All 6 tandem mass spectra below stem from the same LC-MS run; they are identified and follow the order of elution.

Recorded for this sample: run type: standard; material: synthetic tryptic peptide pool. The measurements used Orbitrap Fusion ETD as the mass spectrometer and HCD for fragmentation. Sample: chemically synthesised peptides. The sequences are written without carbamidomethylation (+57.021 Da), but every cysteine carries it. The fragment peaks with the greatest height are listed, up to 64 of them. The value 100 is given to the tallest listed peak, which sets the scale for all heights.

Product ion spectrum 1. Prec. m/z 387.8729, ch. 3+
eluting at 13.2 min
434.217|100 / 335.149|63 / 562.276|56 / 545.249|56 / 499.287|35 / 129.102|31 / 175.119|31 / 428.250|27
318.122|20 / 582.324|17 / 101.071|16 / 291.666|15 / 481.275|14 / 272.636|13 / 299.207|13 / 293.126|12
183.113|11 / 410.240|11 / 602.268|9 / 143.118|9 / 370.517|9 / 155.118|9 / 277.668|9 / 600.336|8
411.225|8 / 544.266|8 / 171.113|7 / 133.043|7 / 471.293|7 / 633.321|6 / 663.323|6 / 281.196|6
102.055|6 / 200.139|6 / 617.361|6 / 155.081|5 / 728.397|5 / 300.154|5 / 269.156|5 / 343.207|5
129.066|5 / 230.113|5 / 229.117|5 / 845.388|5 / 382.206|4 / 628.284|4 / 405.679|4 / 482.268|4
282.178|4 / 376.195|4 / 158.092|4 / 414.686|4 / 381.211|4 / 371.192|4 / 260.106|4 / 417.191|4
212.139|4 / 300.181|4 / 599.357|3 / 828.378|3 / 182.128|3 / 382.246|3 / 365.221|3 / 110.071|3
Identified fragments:
101.071 → immonium Q
102.055 → immonium E
133.043 → immonium C(cam)
143.118 → int AV-CO
158.092 → y1-NH3
171.113 → int AV
175.119 → y1
182.128 → b2-H2O
183.113 → b2-NH3
200.139 → b2
229.117 → int VE
230.113 → int TQ
260.106 → int VC
281.196 → b3-H2O
282.178 → b3-NH3
291.666 → b6-H2O++
299.207 → b3
300.154 → int AVE
318.122 → y2-NH3
335.149 → y2
371.192 → int AVEA
410.240 → b4-H2O
411.225 → b4-NH3
417.191 → y3-NH3
428.250 → b4
434.217 → y3
471.293 → a5
481.275 → b5-H2O
499.287 → b5
544.266 → y4-H2O
545.249 → y4-NH3
562.276 → y4
582.324 → b6-H2O
600.336 → b6
663.323 → y5
728.397 → b7
845.388 → y7-H2O
Candidate peptides:
- KAVEATQVCR	0.99
Modified residues: only the fixed ones
Formula: C47H84N16O16S
Explained intensity: 78%

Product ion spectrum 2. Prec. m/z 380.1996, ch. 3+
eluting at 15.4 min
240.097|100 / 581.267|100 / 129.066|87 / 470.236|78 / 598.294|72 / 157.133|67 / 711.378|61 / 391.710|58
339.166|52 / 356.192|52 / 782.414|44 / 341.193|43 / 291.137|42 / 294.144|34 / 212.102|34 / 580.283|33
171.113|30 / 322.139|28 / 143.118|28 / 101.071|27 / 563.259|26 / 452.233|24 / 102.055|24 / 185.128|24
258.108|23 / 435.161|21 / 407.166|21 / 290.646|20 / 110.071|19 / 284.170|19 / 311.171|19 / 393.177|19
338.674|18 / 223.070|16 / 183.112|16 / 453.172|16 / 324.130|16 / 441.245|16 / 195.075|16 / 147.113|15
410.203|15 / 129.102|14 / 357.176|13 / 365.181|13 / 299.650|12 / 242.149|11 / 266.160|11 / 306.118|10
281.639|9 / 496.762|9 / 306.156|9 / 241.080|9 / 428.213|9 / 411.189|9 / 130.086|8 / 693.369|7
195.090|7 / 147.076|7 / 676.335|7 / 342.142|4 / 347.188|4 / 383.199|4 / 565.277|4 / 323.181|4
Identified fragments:
101.071 → immonium Q
102.055 → a1
110.071 → immonium H
129.102 → y1-H2O
130.086 → y1-NH3
143.118 → int VA-CO
147.113 → y1
157.133 → int AL-CO
171.113 → int VA
185.128 → int AL
195.090 → int GH
240.097 → b2-H2O
241.080 → b2-NH3
242.149 → int LQ
258.108 → b2
266.160 → y2-H2O
284.170 → y2
290.646 → y5-H2O++
291.137 → y5-NH3++
299.650 → y5++
306.118 → int EGH-H2O
323.181 → y3-H2O
324.130 → int EGH
339.166 → b3-H2O
341.193 → y3
347.188 → y6-H2O++
356.192 → y6++
357.176 → b3
383.199 → y7-NH3++
391.710 → y7++
410.203 → b4-H2O
411.189 → b4-NH3
428.213 → b4
441.245 → y8++
470.236 → y4
580.283 → y5-H2O
581.267 → y5-NH3
598.294 → y5
693.369 → y6-H2O
711.378 → y6
782.414 → y7
Candidate peptides:
- EQVALQEGHK	0.99
Modified residues: none
Formula: C48H79N15O17
Explained intensity: 73%

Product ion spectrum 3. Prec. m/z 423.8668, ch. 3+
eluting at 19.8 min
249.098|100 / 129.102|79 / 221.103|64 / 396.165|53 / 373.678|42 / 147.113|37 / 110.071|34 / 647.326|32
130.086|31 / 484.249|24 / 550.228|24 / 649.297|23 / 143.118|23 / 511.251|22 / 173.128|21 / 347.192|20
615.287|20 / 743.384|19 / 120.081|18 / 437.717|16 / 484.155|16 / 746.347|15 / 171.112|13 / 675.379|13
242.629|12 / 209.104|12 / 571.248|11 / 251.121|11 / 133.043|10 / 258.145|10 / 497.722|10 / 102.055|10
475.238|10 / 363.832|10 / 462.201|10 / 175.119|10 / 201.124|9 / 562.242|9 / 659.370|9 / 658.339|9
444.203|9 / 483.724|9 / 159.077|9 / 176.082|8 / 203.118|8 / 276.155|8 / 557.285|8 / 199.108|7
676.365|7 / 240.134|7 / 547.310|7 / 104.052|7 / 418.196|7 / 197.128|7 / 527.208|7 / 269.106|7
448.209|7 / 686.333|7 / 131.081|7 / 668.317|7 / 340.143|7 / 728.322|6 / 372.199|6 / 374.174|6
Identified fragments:
102.055 → immonium E
104.052 → immonium M
110.071 → immonium H
120.081 → immonium F
129.102 → y1-H2O
130.086 → y1-NH3
147.113 → y1
209.104 → int HA
221.103 → a2
242.629 → y4++
249.098 → b2
258.145 → y2-H2O
269.106 → int MH
276.155 → y2
340.143 → int MHA
347.192 → y3
372.199 → y6++
396.165 → b3
418.196 → p-NH3+++
437.717 → y7++
462.201 → b7++
484.249 → y4
497.722 → b8++
511.251 → y8++
527.208 → b4
562.242 → b9++
615.287 → y5
743.384 → y6
Candidate peptides:
- [Gln->pyro-Glu]-QHFMKMHAEK	0.99
Modified residues: cyclisation to pyroglutamate on the N-terminus
Formula: C56H84N16O14S2
Explained intensity: 60%

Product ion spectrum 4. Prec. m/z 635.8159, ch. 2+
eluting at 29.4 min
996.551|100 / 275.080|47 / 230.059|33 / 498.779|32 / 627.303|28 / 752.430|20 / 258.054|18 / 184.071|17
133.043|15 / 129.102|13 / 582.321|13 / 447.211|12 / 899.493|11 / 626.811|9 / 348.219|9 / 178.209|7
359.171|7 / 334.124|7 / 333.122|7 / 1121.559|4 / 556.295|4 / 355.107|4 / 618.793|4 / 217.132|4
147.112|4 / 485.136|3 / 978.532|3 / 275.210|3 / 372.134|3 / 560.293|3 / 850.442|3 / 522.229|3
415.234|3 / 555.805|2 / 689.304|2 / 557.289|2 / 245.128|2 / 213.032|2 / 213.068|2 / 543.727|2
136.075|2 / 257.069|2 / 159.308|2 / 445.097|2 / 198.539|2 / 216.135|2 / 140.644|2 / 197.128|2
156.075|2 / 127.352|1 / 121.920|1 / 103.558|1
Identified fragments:
129.102 → y1-H2O
133.043 → a1
136.075 → immonium Y
147.112 → y1
216.135 → int SK
217.132 → int PF-CO
245.128 → int PF
257.069 → b2-H2O
258.054 → b2-NH3
275.080 → b2
275.210 → y2
355.107 → b3-NH3
359.171 → int NPF
372.134 → b3
415.234 → int PFGI
498.779 → y9++
555.805 → y10++
582.321 → y5
626.811 → p-H2O++
627.303 → p-NH3++
689.304 → b6
752.430 → y7
899.493 → y8
978.532 → y9-H2O
996.551 → y9
Candidate peptides:
- CNPFGIYGSKK	0.99
Modified residues: only the fixed ones
Formula: C57H87N15O16S
Explained intensity: 72%

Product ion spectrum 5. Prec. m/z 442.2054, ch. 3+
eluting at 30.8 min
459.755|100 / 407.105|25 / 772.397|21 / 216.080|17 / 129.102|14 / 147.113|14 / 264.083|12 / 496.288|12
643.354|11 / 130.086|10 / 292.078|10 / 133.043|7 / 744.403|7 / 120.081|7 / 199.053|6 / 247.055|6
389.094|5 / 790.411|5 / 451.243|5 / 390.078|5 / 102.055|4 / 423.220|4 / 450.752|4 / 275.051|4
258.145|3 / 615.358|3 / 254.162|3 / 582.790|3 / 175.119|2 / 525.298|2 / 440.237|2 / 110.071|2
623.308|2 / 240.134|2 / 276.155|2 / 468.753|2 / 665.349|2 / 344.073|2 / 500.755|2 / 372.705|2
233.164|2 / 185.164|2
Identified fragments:
102.055 → immonium E
120.081 → immonium F
129.102 → y1-H2O
130.086 → y1-NH3
133.043 → a1
147.113 → y1
254.162 → int PR
258.145 → y2-H2O
264.083 → a2
276.155 → y2
292.078 → b2
389.094 → b3-H2O
407.105 → b3
423.220 → y3
450.752 → y7-H2O++
451.243 → y7-NH3++
459.755 → y7++
496.288 → int PRLE
582.790 → y9++
643.354 → int PRLEF
665.349 → y5
772.397 → int PRLEFE
Candidate peptides:
- CMDPRLEFEK	0.99
Modified residues: only the fixed ones
Formula: C56H89N15O18S2
Explained intensity: 79%

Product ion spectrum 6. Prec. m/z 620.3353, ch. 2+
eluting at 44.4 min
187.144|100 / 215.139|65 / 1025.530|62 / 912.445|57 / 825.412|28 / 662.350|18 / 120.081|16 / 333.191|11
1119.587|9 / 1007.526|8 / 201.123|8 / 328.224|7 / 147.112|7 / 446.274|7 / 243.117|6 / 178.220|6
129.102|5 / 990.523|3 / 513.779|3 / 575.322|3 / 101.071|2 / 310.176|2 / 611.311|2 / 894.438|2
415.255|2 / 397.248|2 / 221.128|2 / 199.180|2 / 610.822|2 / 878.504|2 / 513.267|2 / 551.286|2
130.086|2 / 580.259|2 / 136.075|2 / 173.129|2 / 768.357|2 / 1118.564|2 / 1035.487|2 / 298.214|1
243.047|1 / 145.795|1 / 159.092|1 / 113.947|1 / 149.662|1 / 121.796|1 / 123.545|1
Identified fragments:
129.102 → y1-H2O
130.086 → y1-NH3
136.075 → immonium Y
147.112 → y1
159.092 → immonium W
173.129 → int LS-CO
187.144 → a2
201.123 → int LS
215.139 → b2
328.224 → b3
333.191 → y2
397.248 → b4-H2O
415.255 → b4
446.274 → y3
513.267 → y8++
575.322 → y4
662.350 → y5
825.412 → y6
894.438 → y7-H2O
912.445 → y7
1007.526 → y8-H2O
1025.530 → y8
Candidate peptides:
- TLLSYSELWK	0.99
Modified residues: none
Formula: C59H90N12O17
Explained intensity: 84%